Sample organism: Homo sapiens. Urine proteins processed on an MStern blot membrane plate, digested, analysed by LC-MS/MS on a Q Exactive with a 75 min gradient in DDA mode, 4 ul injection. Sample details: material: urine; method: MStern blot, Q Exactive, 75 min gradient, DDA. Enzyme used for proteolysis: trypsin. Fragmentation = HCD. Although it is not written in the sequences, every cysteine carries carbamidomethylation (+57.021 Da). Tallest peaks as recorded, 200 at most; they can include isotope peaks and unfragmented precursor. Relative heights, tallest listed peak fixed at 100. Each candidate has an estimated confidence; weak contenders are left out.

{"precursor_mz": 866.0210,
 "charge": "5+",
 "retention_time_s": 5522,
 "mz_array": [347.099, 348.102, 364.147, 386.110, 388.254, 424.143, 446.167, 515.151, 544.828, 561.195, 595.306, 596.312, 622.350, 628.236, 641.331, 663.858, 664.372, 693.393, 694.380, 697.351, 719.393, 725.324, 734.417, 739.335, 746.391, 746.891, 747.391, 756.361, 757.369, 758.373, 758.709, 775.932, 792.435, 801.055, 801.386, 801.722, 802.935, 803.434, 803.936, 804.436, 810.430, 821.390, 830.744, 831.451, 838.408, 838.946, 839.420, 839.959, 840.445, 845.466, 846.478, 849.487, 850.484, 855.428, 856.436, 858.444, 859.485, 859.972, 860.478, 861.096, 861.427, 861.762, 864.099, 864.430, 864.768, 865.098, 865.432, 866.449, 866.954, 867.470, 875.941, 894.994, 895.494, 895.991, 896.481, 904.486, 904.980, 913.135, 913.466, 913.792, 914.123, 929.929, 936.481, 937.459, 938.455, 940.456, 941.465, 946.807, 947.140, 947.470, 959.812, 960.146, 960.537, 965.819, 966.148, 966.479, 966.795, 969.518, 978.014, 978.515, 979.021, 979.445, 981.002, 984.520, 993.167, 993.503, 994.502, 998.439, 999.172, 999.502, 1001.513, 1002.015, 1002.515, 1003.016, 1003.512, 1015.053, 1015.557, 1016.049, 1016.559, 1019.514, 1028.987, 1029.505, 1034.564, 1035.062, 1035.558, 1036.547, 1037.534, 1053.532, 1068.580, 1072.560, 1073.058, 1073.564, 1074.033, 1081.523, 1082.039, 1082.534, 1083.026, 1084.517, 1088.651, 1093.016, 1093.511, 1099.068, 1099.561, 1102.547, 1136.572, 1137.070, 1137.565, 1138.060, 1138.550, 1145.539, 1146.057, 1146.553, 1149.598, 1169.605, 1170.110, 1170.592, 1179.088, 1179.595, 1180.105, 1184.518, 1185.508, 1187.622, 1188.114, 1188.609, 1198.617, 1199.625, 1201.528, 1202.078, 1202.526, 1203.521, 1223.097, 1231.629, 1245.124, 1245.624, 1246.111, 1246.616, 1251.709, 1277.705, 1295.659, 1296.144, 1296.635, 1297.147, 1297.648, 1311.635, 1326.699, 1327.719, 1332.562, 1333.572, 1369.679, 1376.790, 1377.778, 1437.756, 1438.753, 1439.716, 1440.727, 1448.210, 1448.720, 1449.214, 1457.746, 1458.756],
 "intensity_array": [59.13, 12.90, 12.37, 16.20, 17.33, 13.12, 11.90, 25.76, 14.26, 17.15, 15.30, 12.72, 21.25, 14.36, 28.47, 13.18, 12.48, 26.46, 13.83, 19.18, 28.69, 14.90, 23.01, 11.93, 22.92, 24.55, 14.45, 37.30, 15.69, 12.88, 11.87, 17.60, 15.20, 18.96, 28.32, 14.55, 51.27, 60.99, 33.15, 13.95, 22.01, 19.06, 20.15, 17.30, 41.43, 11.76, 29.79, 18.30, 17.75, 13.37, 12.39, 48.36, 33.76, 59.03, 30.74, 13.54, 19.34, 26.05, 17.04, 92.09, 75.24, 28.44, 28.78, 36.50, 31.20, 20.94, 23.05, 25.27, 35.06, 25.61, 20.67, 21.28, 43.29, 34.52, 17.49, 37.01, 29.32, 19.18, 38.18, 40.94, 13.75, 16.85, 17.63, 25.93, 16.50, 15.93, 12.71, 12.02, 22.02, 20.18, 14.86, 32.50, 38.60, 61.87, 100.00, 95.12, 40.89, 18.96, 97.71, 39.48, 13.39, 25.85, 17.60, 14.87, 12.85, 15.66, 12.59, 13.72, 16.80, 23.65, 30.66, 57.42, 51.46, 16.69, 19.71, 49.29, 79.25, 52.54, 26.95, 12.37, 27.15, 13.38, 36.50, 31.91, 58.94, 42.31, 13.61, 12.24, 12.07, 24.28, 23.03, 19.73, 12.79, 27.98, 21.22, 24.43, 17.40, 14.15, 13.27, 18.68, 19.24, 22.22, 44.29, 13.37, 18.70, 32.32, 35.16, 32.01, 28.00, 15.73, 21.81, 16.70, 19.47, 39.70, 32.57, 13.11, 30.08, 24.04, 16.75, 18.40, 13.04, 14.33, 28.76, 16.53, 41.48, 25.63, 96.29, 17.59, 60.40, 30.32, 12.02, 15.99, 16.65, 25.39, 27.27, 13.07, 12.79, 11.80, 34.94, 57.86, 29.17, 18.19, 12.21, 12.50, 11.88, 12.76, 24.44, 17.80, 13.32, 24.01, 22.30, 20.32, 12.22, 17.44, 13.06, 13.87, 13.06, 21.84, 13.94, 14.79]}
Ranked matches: {"LLNNWDVCADMVGTFTDTEDPAKFKMKYWGVASFLQK": "99%"}
Modifications: only the fixed ones
Monoisotopic mass: 4325.0636 Da
Mass error: +1.2 ppm
Protein's organism: Homo sapiens
Fragment ions: int. CAD 347.099; int. CAD iso1 348.102; int. FTD 364.147; y3 388.254; int. DVCA 446.167; y5 622.350; b5 641.331; y11²⁺ 663.858; y6 693.393; b6-NH3 739.335; b6 756.361; b6 iso1 757.369; b6 iso2 758.373; b7-NH3 838.408; y8 849.487; y8 iso1 850.484; b7 855.428; b7 iso1 856.436; y14-NH3²⁺ 858.444; y22³⁺ 864.099; y22³⁺ iso1 864.430; y22³⁺ iso2 864.768; y22³⁺ iso3 865.098; y23³⁺ 913.135; y23³⁺ iso1 913.466; y23³⁺ iso2 913.792; y23³⁺ iso3 914.123; y24³⁺ 946.807; y24³⁺ iso1 947.140; y24³⁺ iso2 947.470; y25³⁺ 965.819; y25³⁺ iso1 966.148; y25³⁺ iso2 966.479; b8-NH3 998.439; y17²⁺ 1015.053; y17²⁺ iso1 1015.557; y9 1035.558; y18²⁺ 1072.560; y18²⁺ iso1 1073.058; y18²⁺ iso2 1073.564; y19²⁺ 1137.070; y19²⁺ iso1 1137.565; y19²⁺ iso2 1138.060; y20-NH3²⁺ 1179.088; y20-NH3²⁺ iso1 1179.595; y20-NH3²⁺ iso2 1180.105; b10-NH3 1184.518; y20²⁺ 1187.622; y20²⁺ iso1 1188.114; y20²⁺ iso2 1188.609; y10 1198.617; y10 iso1 1199.625; b10 1201.528; b10 iso1 1202.526; b10 iso2 1203.521; y21²⁺ 1245.124; y21²⁺ iso1 1245.624; y22²⁺ 1295.659; y11 1326.699; b11 1332.562; b11 iso1 1333.572; y25-NH3²⁺ 1439.716; y25²⁺ 1448.210; y25²⁺ iso1 1448.720; y25²⁺ iso2 1449.214; y12 1457.746; y12 iso1 1458.756